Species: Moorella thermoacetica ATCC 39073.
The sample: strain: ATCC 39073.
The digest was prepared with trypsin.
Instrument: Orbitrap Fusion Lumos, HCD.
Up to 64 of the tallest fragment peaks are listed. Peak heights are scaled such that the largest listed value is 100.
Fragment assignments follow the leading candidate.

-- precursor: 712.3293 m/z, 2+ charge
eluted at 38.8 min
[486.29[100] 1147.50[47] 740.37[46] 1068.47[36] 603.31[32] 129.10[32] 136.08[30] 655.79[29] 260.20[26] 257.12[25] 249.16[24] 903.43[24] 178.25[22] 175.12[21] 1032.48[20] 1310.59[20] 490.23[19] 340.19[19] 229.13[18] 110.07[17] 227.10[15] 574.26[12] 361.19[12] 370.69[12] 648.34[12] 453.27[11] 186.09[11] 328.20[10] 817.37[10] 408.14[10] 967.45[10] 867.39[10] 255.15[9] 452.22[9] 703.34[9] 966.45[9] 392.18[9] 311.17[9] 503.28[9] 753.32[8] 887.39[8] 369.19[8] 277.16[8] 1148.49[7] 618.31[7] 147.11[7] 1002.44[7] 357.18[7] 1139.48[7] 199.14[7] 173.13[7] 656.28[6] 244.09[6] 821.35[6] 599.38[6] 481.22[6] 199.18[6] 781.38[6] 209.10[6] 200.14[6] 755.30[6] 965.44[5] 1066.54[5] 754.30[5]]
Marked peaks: imm H (110.07), imm Y (136.08), y1 (175.12), a2 (249.16), b2 (277.16), y3 (361.19), y6++ (370.69), b3 (392.18), int. YDE (408.14), y7++ (452.22), y4 (490.23), y9++ (574.26), y5 (603.31), y10++ (655.79), y6 (740.37), b6 (821.35), y7 (903.43), y8 (1032.48), y9 (1147.50)
Peptide call: IYDEYHLEGER
Match confidence: 99%
Chemical formula: C63H90N16O22
Theoretical neutral mass: 1422.6416 Da
Share of listed intensity explained: 40%
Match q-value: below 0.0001
Observed mass: 1422.644 Da